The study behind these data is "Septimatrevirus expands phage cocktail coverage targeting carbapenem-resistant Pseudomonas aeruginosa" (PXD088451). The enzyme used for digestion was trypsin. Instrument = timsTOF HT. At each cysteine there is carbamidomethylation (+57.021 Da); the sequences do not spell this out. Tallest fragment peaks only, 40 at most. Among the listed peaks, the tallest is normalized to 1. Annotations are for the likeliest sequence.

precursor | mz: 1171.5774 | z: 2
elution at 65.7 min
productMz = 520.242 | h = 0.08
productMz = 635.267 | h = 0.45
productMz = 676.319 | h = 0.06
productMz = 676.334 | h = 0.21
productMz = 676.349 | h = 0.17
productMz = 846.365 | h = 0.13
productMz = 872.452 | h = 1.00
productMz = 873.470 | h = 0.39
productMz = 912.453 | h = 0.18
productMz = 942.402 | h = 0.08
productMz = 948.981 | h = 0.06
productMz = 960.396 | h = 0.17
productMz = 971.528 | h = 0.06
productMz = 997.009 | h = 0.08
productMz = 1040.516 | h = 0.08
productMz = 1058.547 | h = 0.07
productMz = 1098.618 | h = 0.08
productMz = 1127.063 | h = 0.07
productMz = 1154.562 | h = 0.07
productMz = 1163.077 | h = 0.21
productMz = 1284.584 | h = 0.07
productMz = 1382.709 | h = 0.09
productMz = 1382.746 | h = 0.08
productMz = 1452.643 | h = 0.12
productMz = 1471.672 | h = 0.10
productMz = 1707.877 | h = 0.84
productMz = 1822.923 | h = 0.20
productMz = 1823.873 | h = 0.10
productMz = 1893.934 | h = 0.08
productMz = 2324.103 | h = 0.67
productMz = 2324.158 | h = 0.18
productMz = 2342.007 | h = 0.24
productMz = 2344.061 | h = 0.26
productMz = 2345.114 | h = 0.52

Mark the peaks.
y6 at 676.33, y8 at 872.45, y9 at 971.53, y10 at 1058.55, y13 at 1382.75, y16 at 1707.88, y17 at 1822.92, y18 at 1893.93, y19(2+) at 997.01, y20(2+) at 1040.52, b5 at 520.24, b6 at 635.27, b8 at 846.37, b9 at 960.40, b12 at 1284.58, b9-H2O at 942.40, p-NH3(2+) at 1163.08

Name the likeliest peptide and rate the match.
1. DFSVADPNNPNLSVPVGQQTSR (confident, 99%)

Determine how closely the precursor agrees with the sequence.
The error is +4.4 ppm relative to the theoretical m/z of 1171.5722.

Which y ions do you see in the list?
y6, y8, y9, y10, y13, y16, y17, y18, y19 and y20.

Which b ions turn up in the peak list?
b5, b6, b8, b9 and b12.